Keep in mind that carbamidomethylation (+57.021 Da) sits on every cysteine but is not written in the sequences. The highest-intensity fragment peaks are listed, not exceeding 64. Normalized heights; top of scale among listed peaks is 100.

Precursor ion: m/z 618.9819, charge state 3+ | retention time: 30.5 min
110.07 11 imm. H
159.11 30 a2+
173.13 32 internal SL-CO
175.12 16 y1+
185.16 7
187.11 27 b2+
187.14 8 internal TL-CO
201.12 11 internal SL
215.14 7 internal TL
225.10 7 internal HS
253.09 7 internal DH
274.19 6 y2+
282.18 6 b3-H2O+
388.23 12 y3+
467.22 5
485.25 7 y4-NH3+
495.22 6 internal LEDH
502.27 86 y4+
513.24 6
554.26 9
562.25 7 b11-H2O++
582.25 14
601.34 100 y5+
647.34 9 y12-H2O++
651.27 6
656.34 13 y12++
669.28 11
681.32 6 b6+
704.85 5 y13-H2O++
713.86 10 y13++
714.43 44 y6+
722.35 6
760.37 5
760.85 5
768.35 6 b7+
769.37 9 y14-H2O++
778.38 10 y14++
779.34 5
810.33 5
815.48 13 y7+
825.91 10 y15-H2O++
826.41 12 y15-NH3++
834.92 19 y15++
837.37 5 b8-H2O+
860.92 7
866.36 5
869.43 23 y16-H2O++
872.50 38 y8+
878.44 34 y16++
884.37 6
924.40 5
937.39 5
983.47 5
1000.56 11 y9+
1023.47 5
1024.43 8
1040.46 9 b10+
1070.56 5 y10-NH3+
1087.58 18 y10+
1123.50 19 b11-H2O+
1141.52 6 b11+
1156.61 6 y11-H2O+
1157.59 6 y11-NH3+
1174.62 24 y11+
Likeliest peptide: VSLEDHSSQGTLVNNVR, 0.99
Mods: none
Calculated monoisotopic mass: 1853.9232 Da
Precursor error: +0.4 ppm
Explained intensity: 85%
Backbone bonds with an ion: 16 of 16
Precursor neutral mass: 1853.924 Da

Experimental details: Note that fragmentation was by HCD. These are synthetic peptides, not a digest.